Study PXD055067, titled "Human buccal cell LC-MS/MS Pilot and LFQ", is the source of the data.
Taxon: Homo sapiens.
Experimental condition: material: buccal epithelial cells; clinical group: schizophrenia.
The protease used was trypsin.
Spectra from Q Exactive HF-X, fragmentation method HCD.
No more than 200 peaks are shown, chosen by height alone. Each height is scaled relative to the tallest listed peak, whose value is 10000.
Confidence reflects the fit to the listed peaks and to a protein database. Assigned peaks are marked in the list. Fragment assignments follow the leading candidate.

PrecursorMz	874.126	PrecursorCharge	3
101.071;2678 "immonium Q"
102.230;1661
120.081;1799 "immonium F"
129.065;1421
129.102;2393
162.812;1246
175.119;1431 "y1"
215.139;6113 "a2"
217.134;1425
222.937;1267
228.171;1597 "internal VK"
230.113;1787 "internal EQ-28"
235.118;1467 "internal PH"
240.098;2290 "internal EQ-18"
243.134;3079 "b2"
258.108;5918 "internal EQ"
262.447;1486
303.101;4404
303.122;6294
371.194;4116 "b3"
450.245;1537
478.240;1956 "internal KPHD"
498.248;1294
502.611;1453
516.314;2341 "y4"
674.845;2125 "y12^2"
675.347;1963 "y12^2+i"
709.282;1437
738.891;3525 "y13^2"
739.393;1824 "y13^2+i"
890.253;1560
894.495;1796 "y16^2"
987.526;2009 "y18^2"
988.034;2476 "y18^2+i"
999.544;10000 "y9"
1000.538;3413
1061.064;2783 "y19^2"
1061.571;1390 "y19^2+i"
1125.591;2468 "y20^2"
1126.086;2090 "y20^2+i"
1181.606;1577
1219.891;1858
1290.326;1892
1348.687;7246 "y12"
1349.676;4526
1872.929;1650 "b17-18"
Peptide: LEQEFADVIVKPHDPATVDEVLR
Reliability: 0.90
Theoretical neutral mass: 2619.3544 Da; Explained intensity: 65%; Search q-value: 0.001; Protein's organism: Homo sapiens; Precursor neutral mass: 2619.356 Da; Peptide ends: one end was not made by the enzyme; Order taken from the database: L1-E2, A6-D7, V8-V10, P12-D14, P15-D19, E20-L22